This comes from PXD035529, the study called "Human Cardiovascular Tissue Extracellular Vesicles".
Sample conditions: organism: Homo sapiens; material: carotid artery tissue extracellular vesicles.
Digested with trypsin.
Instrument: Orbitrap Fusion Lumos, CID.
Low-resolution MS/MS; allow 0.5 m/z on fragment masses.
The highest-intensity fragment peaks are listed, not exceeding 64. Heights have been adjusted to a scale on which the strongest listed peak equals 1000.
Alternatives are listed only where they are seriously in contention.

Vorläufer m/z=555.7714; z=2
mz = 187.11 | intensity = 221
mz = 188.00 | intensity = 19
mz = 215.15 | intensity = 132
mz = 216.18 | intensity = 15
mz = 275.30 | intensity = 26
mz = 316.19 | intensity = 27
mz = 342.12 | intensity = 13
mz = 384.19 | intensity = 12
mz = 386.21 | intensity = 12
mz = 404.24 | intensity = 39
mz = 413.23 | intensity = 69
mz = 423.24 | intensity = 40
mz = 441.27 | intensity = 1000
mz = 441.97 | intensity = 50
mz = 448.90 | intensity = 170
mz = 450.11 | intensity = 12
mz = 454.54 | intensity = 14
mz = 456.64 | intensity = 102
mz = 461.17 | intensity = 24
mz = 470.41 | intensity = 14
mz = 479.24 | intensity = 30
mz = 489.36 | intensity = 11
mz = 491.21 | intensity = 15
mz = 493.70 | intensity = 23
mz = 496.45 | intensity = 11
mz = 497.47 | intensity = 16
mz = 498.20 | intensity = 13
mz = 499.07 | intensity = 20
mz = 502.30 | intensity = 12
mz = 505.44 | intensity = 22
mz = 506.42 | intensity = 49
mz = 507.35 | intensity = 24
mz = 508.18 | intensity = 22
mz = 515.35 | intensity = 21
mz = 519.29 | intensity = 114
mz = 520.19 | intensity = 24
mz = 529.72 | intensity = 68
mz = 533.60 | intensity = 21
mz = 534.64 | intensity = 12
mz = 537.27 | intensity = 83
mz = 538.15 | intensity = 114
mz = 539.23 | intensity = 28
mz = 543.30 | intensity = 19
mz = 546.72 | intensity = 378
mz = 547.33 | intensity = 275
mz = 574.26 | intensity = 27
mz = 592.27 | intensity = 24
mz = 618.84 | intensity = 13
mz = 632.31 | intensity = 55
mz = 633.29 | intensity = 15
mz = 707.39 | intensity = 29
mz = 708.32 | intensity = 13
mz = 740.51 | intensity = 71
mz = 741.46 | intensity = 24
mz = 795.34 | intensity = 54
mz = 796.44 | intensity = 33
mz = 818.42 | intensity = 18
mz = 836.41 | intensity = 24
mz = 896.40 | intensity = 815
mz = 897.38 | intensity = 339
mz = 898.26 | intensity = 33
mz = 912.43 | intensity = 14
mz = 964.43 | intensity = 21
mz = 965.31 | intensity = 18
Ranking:
1) TITM(+31.99)LDEQK: 0.90
Chemical formula: C45H79N11O19S
Theoretical neutral mass: 1109.5274 Da
Error: +0.7 ppm
Source protein: Synaptosomal-associated protein 23 (SNAP23, O00161)
Taxon: Homo sapiens
Observed mass: 1109.528 Da
Ions assigned:
mz,ion
275.30,y2 +QK
404.24,y3 +E
519.29,y4 +D
632.31,y5 +L
795.34,y6 +M(+31.99)
896.40,y7 +T
448.90,y7++
505.44,y8++ +I
215.15,b2 +TI
316.19,b3 +T
479.24,b4 +M(+31.99)
592.27,b5 +L
707.39,b6 +D
836.41,b7 +E
964.43,b8 +Q
461.17,b4-H2O
574.26,b5-H2O
187.11,a2
546.72,parent-H2O++
520.19,y4 isotope
633.29,y5 isotope
708.32,b6 isotope
796.44,y6 isotope
897.38,y7 isotope